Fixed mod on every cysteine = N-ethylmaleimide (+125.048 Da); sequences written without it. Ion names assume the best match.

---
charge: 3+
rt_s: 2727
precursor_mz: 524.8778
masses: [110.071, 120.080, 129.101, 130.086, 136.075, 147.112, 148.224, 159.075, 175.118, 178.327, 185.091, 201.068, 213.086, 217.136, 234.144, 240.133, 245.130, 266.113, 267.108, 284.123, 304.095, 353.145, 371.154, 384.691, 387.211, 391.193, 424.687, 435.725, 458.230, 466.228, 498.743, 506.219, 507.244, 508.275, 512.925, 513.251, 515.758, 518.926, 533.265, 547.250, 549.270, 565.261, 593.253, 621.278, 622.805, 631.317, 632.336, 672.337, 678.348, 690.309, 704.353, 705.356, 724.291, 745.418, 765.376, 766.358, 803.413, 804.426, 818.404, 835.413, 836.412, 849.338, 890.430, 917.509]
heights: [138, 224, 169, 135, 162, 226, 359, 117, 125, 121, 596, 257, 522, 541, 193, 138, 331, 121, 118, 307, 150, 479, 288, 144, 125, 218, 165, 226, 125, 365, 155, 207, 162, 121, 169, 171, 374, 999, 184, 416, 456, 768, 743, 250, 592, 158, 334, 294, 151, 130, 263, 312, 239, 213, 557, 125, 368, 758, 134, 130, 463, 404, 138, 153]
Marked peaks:
ion	m/z
y1	175.12
y3	391.19
y4	506.22
y5	593.25
y6	724.29
b2	267.11
b5	621.28
b6	849.34
imm(H)	110.07
Assignment: EHPWACMSDESR
Reliability: high
Chemical formula: C65H93N19O23S2; Calculated monoisotopic mass: 1571.6133 Da; Precursor mass error: -1.1 ppm; Cleavages seen: 7 of 11; Protein: Proteophosphoglycan ppg4 (FGENESH: predicted gene_7.2, A0A0K3CKM2); Protein positions: 361-372; Observed mass: 1571.612 Da; Order not shown by the fragments: E1-H2, P3-A5, E10-S11

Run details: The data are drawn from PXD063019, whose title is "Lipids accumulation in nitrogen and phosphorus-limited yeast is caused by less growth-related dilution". Organisms in this study: Yarrowia lipolytica and Rhodotorula toruloides. Recorded for this sample: strain: IFO0880; material: cells; method: label-free data-dependent acquisition, Orbitrap Fusion Lumos. Proteolysis was carried out with trypsin. Acquired with HCD fragmentation.